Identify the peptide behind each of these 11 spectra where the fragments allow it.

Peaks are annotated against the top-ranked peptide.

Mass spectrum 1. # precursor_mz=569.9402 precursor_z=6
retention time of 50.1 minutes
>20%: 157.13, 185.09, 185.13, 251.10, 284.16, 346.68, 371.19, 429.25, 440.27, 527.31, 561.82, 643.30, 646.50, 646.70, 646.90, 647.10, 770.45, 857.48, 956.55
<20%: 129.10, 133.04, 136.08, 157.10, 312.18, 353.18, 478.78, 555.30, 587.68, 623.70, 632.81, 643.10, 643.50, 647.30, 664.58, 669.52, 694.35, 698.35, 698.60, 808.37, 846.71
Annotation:
- 440.27: y3
- 555.30: y4
- 346.68: y5++
- 632.81: y10++
- 185.13: b2
- 129.10: y1-H2O
- 157.13: a2
- 133.04: imm C(cam)
- 136.08: imm Y
Peptide call: ALDYC(cam)HSMGIMHRDVKPHNVMIDHDHRK as its M+2 isotope
How sure: low
Measured neutral mass: 3413.598 Da (M+2 peak)

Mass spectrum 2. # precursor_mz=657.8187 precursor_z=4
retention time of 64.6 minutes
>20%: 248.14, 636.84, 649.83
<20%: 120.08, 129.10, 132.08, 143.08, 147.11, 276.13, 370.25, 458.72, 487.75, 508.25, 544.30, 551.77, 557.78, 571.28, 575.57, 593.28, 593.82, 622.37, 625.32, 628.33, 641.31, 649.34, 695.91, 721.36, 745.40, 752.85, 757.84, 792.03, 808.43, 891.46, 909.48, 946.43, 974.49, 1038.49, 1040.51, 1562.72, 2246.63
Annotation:
- 147.11: y1
- 622.37: y5
- 808.43: y7
- 909.48: y8
- 757.84: y13++
- 143.08: b1
- 458.72: b8++
- 508.25: b9++
- 557.78: b10++
- 752.85: b13++
- 129.10: y1-H2O
- 891.46: y8-H2O
Peptide call: (carb)-VLHEAEGHVVTC(cam)ETNTGEVYRGK
How sure: very low
Measured neutral mass: 2627.246 Da

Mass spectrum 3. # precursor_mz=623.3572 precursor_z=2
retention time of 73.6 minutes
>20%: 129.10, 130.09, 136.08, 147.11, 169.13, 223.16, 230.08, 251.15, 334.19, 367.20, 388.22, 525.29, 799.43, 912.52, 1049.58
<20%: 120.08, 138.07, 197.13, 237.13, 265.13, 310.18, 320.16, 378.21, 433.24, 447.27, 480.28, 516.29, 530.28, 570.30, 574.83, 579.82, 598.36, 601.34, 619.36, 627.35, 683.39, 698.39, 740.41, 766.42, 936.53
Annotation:
- 147.11: y1
- 310.18: y2
- 367.20: y3
- 480.28: y4
- 627.35: y5
- 698.39: y6
- 799.43: y7
- 912.52: y8
- 1049.58: y9
- 525.29: y9++
- 574.83: y10++
- 197.13: b2
- 334.19: b3
- 447.27: b4
- 619.36: b6
- 766.42: b7
- 936.53: b9
- 129.10: y1-H2O
- 130.09: y1-NH3
- 516.29: y9-H2O++
- 601.34: b6-H2O
- 169.13: a2
- 223.16: int. HL-CO
- 237.13: int. VH
- 251.15: int. HL
- 320.16: int. TAF
- 433.24: int. LTAF
- 120.08: imm F
- 136.08: imm Y
Peptide call: PVHLTAFIGYK
How sure: moderate
Close rivals: PVHLTAFLGYK (very low)
Measured neutral mass: 1244.700 Da

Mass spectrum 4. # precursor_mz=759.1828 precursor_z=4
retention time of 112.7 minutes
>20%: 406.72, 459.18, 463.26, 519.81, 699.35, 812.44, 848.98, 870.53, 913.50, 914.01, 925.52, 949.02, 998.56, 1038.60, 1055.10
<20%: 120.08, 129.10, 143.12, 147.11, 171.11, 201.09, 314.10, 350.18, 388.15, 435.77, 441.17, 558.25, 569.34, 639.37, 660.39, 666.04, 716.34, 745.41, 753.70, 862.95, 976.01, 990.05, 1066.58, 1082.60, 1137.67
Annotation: none
Peptide call: unidentified
Measured neutral mass: 3032.702 Da

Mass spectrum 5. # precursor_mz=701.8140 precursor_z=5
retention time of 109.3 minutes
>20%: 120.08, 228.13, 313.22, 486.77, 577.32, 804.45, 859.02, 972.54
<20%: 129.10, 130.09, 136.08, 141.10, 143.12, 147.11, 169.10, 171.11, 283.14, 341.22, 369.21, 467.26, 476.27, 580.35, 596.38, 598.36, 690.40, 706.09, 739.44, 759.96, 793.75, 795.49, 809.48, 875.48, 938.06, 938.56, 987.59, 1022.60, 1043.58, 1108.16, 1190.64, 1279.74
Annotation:
- 147.11: y1
- 476.27: y4
- 577.32: y5
- 690.40: y6
- 804.45: y7
- 875.48: y8
- 972.54: y9
- 486.77: y9++
- 1043.58: y10
- 1190.64: y11
- 171.11: b2
- 228.13: b3
- 341.22: b4
- 598.36: b7
- 706.09: b22+++
- 1108.16: b23++
- 129.10: y1-H2O
- 130.09: y1-NH3
- 580.35: b7-H2O
- 143.12: a2
- 313.22: a4
- 141.10: int. AP-CO
- 169.10: int. AP
- 283.14: int. PAN
- 369.21: int. PGTI
- 120.08: imm F
Peptide call: IGGIGTVPVGRVETGILKPGTIVVFAPANITTEVK as its M+1 isotope
How sure: high
PTMs: none; Measured neutral mass: 3504.034 Da (M+1 peak)

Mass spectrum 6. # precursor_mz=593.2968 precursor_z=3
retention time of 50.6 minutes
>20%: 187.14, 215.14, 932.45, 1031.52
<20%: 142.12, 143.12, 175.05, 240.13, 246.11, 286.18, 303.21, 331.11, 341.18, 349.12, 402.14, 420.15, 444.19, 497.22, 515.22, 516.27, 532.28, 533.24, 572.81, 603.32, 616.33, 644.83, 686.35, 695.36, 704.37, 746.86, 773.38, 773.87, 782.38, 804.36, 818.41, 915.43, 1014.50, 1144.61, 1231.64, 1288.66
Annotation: none
Peptide call: not identified
Measured neutral mass: 1776.869 Da

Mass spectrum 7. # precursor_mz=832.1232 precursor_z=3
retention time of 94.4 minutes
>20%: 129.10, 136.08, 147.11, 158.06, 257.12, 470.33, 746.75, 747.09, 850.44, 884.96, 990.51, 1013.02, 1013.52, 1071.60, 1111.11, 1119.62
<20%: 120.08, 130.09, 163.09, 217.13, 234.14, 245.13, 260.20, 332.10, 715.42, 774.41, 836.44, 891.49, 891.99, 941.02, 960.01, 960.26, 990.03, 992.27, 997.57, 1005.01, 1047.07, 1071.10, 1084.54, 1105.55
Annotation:
- 147.11: y1
- 260.20: y2
- 470.33: y4
- 891.49: y15++
- 941.02: y16++
- 997.57: y17++
- 1071.10: y18++
- 1119.62: y19++
- 746.75: y19+++
- 158.06: b1
- 257.12: b2
- 1013.02: b17++
- 129.10: y1-H2O
- 130.09: y1-NH3
- 1111.11: y19-NH3++
- 1105.55: b10-H2O
- 217.13: int. PF-CO
- 245.13: int. PF
- 120.08: imm F
- 136.08: imm Y
- 747.09: y19+++ iso1
- 891.99: y15++ iso1
- 1013.52: b17++ iso1
- 1071.60: y18++ iso1
Peptide call: (carb)-NVPFLVTHDGRTIRYPDPLIK
How sure: low
Measured neutral mass: 2493.348 Da

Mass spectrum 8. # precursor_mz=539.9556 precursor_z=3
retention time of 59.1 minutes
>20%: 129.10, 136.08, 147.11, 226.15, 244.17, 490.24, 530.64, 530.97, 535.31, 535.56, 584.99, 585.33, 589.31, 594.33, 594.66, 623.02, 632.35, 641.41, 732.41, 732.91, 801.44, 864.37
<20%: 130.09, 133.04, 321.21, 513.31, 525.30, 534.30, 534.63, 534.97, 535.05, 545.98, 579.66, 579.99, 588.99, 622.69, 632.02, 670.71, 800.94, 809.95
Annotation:
- 147.11: y1
- 641.41: y6
- 321.21: y6++
- 490.24: b3
- 589.31: b4
- 864.37: b6
- 129.10: y1-H2O
- 130.09: y1-NH3
- 133.04: imm C(cam)
Peptide call: (cam)-RFEVC(cam)DLPVRAAK
How sure: very low
Close rivals: RFE(cam)VC(cam)DLPVRAAK (very low)
Measured neutral mass: 1616.845 Da

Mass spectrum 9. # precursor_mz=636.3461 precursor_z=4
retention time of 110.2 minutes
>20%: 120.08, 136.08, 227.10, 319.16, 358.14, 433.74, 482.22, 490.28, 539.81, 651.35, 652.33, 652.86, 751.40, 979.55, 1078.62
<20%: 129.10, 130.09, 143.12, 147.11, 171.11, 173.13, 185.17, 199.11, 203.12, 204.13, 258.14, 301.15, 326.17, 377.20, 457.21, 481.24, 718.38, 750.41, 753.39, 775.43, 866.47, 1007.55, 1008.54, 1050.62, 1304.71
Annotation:
- 147.11: y1
- 204.13: y2
- 319.16: y3
- 482.22: y4
- 652.33: y6
- 751.40: y7
- 1008.54: y10
- 753.39: b6
- 377.20: b6++
- 866.47: b7
- 433.74: b7++
- 979.55: b8
- 490.28: b8++
- 1078.62: b9
- 539.81: b9++
- 1304.71: b11
- 652.86: b11++
- 718.38: b12++
- 129.10: y1-H2O
- 130.09: y1-NH3
- 301.15: y3-H2O
- 1050.62: a9
- 143.12: int. GI-CO
- 171.11: int. GI
- 199.11: int. PE-CO
- 227.10: int. PE
- 258.14: int. GSI
- 326.17: int. VPE
- 358.14: int. PEM
- 457.21: int. VPEM
- 136.08: imm Y
Peptide call: THLRNMIIVPEMVGSIVGIYN(deam)GK
How sure: very high
PTMs: deamidation on N21; Precursor error: +4.1 ppm; Taxon: Trichoplusia ni; Measured neutral mass: 2541.355 Da

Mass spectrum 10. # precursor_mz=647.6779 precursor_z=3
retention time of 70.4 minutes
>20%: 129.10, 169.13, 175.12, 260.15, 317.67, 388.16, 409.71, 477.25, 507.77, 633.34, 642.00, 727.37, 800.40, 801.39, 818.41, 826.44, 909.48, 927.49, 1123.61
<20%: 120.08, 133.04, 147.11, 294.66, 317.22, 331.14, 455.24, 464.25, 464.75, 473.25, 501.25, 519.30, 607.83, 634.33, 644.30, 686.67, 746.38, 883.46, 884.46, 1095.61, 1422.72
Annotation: none
Peptide call: unknown
Measured neutral mass: 1940.012 Da

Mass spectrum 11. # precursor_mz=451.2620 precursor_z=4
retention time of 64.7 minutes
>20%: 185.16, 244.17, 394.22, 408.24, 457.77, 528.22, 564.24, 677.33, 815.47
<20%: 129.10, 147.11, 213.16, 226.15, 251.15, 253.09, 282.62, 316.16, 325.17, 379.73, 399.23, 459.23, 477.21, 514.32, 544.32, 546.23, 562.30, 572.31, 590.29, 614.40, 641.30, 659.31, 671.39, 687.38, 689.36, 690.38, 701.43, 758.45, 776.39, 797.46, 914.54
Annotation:
- 147.11: y1
- 244.17: y2
- 614.40: y5
- 701.43: y6
- 758.45: y7
- 379.73: y7++
- 815.47: y8
- 408.24: y8++
- 914.54: y9
- 457.77: y9++
- 514.32: y10++
- 129.10: y1-H2O
- 226.15: y2-H2O
- 797.46: y8-H2O
- 399.23: y8-H2O++
- 546.23: b5-NH3
- 659.31: b6-NH3
- 185.16: int. IV-CO
- 213.16: int. IV
- 251.15: int. IH
Peptide call: SQIHD(-h2o)IVLVGGSTRIPK
How sure: low
Close rivals: S(-h2o)QIHDIVLVGGSTRIPK (low)
Measured neutral mass: 1801.019 Da

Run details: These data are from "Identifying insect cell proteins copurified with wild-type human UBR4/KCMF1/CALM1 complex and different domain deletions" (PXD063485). Species: Trichoplusia ni. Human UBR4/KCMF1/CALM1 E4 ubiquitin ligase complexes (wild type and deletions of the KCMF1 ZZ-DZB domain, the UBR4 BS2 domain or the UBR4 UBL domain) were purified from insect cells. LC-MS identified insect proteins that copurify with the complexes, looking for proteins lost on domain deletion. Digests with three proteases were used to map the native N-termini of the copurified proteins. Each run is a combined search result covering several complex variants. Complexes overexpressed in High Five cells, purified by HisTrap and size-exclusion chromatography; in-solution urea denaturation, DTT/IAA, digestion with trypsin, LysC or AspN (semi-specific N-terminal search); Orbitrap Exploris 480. Sample conditions: strain: High Five cells; material: purified recombinant human UBR4/KCMF1/CALM1 complex with copurified insect proteins; extract: HisTrap affinity and size-exclusion purification. The proteins had been digested by trypsin. Setup: Orbitrap Exploris 480, HCD.